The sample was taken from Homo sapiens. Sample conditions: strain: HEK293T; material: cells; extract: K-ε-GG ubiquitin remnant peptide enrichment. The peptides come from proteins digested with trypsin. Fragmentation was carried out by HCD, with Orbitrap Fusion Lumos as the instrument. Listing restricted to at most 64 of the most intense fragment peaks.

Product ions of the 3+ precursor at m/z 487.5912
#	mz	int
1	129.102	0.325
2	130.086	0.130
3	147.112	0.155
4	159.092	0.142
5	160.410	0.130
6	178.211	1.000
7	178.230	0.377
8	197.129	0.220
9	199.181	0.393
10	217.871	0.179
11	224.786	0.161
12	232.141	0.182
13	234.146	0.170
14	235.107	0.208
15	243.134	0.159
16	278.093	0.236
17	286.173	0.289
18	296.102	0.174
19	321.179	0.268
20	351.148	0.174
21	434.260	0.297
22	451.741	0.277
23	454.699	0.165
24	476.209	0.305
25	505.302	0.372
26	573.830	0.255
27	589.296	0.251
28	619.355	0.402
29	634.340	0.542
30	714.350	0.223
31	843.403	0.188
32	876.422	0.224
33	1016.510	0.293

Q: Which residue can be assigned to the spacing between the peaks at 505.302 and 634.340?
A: The residue matching the gap of 129.038 is glutamate (E), residue mass 129.043.

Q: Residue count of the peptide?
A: 12 amino acid residues.

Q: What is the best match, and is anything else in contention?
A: LDQDK[GG]IEALSSK
P(correct): 99%

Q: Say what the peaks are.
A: 129.102 (y1-H2O); 130.086 (y1-NH3); 147.112 (y1); 234.146 (y2); 321.179 (y3); 434.260 (y4); 505.302 (y5); 634.340 (y6); 714.350 (b5)

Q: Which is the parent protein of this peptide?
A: TNF receptor-associated factor 2 (TRAF2, Q12933), residues 309 to 320.